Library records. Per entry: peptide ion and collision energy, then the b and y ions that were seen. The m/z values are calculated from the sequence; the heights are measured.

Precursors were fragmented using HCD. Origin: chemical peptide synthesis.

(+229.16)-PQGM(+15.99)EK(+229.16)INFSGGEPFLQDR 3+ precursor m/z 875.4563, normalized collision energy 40
* m=175.119;h=100 = y1
* m=290.146;h=10 = y2
* m=327.223;h=2 = b1
* m=418.204;h=9 = y3
* m=455.282;h=22 = b2
* m=512.303;h=14 = b3
* m=531.289;h=12 = y4
* m=573.323;h=5 = b6^2
* m=629.865;h=3 = b7^2
* m=678.357;h=5 = y5
* m=686.887;h=3 = b8^2
* m=760.421;h=3 = b9^2
* m=775.410;h=93 = y6
* m=788.381;h=4 = b5
* m=832.448;h=3 = b11^2
* m=860.958;h=4 = b12^2
* m=904.452;h=5 = y7
* m=918.994;h=10 = y14^2
* m=961.474;h=8 = y8
* m=983.515;h=9 = y15^2
* m=1018.495;h=29 = y9
* m=1105.527;h=34 = y10
* m=1252.596;h=19 = y11
* m=1366.639;h=26 = y12
* m=1479.723;h=11 = y13

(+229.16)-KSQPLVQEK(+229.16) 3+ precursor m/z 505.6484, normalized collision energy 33
* m=335.708;h=5 = b4^2
* m=376.276;h=9 = y1
* m=392.250;h=2 = b5^2
* m=445.297;h=3 = b2
* m=471.795;h=3 = y6^2
* m=505.318;h=100 = y2
* m=505.813;h=4 = b7^2
* m=573.356;h=19 = b3
* m=633.377;h=14 = y3
* m=732.445;h=10 = y4
* m=783.493;h=3 = b5
* m=882.561;h=1 = b6
* m=942.582;h=1 = y6

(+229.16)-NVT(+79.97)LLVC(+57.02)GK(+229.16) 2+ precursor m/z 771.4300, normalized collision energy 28
* m=344.213;h=34 = b1
* m=376.276;h=35 = y1
* m=433.297;h=26 = y2
* m=443.282;h=47 = b2
* m=593.328;h=77 = y3
* m=624.296;h=12 = b3
* m=692.396;h=76 = y4
* m=737.380;h=13 = b4
* m=805.480;h=59 = y5
* m=850.464;h=33 = b5
* m=918.564;h=100 = y6
* m=949.532;h=24 = b6
* m=1198.647;h=7 = y8

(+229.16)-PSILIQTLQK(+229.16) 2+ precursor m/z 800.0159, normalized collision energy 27
* m=376.276;h=81 = y1
* m=414.255;h=33 = b2
* m=504.334;h=65 = y2
* m=527.339;h=93 = b3
* m=617.418;h=39 = y3
* m=640.423;h=89 = b4
* m=718.466;h=54 = y4
* m=753.507;h=96 = b5
* m=846.525;h=100 = y5
* m=881.566;h=48 = b6
* m=959.609;h=73 = y6
* m=982.613;h=30 = b7
* m=1072.693;h=65 = y7
* m=1095.698;h=23 = b8
* m=1185.777;h=15 = y8
* m=1223.756;h=20 = b9

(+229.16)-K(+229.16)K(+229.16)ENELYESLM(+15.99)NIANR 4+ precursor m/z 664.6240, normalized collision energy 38
* m=175.119;h=39 = y1
* m=289.162;h=13 = y2
* m=294.218;h=6 = b1^2
* m=315.567;h=1 = b2^3
* m=358.581;h=9 = b3^3
* m=360.199;h=63 = y3
* m=367.684;h=3 = y6^2
* m=396.595;h=10 = b4^3
* m=439.610;h=100 = b5^3
* m=472.847;h=2 = b2^2
* m=473.283;h=28 = y4
* m=477.304;h=82 = b6^3
* m=531.659;h=62 = b7^3
* m=537.368;h=6 = b3^2
* m=574.673;h=78 = b8^3
* m=587.326;h=65 = y5
* m=587.428;h=4 = b1
* m=594.389;h=15 = b4^2
* m=603.684;h=58 = b9^3
* m=641.378;h=8 = b10^3
* m=658.911;h=78 = b5^2
* m=715.453;h=61 = b6^2
* m=734.361;h=22 = y6
* m=796.984;h=30 = b7^2
* m=861.506;h=44 = b8^2
* m=905.022;h=39 = b9^2
* m=934.477;h=6 = y8
* m=961.564;h=7 = b10^2
* m=1063.520;h=4 = y9

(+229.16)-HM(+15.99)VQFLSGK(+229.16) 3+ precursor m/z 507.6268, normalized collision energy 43
* m=184.118;h=13 = b1^2
* m=257.636;h=100 = b2^2
* m=260.668;h=2 = y3^2
* m=307.170;h=28 = b3^2
* m=367.229;h=86 = b1
* m=371.199;h=34 = b4^2
* m=376.276;h=18 = y1
* m=433.297;h=40 = y2
* m=444.734;h=1 = b5^2
* m=514.265;h=38 = b2
* m=520.329;h=80 = y3
* m=613.333;h=21 = b3
* m=633.413;h=17 = y4
* m=741.392;h=9 = b4
* m=780.482;h=7 = y5

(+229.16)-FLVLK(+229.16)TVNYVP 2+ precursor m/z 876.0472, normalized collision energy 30
* m=116.071;h=1 = y1
* m=215.139;h=1 = y2
* m=377.239;h=4 = b1
* m=490.323;h=4 = b2
* m=530.370;h=4 = b5^2
* m=580.894;h=5 = b6^2
* m=589.391;h=4 = b3
* m=630.428;h=11 = b7^2
* m=687.450;h=29 = b8^2
* m=702.475;h=2 = b4
* m=768.981;h=72 = b9^2
* m=818.516;h=100 = b10^2
* m=1059.733;h=1 = b5
* m=1162.703;h=1 = y8

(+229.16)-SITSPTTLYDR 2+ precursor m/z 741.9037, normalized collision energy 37
* m=175.119;h=100 = y1
* m=290.146;h=7 = y2
* m=317.202;h=45 = b1
* m=430.286;h=26 = b2
* m=453.209;h=7 = y3
* m=531.334;h=27 = b3
* m=566.293;h=7 = y4
* m=618.366;h=44 = b4
* m=667.341;h=6 = y5
* m=816.466;h=12 = b6
* m=865.441;h=23 = y7
* m=917.514;h=23 = b7
* m=952.473;h=15 = y8
* m=1030.598;h=8 = b8
* m=1053.521;h=27 = y9
* m=1166.605;h=13 = y10
* m=1308.688;h=21 = b10